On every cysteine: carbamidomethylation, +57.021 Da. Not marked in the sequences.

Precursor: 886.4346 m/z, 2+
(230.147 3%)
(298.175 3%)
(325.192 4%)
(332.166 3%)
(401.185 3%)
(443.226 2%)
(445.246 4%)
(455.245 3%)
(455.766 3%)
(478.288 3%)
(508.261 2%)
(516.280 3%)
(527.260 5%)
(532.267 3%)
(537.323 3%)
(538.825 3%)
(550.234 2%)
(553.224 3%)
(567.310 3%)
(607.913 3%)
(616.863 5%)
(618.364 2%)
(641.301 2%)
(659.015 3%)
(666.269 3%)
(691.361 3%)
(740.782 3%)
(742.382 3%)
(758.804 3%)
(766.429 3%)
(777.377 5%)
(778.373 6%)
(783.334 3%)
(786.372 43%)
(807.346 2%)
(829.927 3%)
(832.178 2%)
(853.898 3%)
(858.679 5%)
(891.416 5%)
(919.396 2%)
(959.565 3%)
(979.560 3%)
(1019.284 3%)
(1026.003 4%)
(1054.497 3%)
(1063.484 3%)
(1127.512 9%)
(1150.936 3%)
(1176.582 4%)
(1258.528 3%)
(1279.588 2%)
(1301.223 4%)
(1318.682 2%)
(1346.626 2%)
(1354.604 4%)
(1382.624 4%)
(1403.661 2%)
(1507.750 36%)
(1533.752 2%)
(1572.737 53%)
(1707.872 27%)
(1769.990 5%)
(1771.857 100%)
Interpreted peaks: no ion series assigned
Call: no confident match
Neutral mass: 1770.855 Da

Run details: The material is from Mus musculus. Experimental condition: material: sperm from caudal epididymis; time: 8 weeks old; multiplexed genotypes: Tmem232 knockout and wild type. For digestion, trypsin was used. MS used: timsTOF Pro. Charge deconvolution was applied to those fragments whose charge was readable.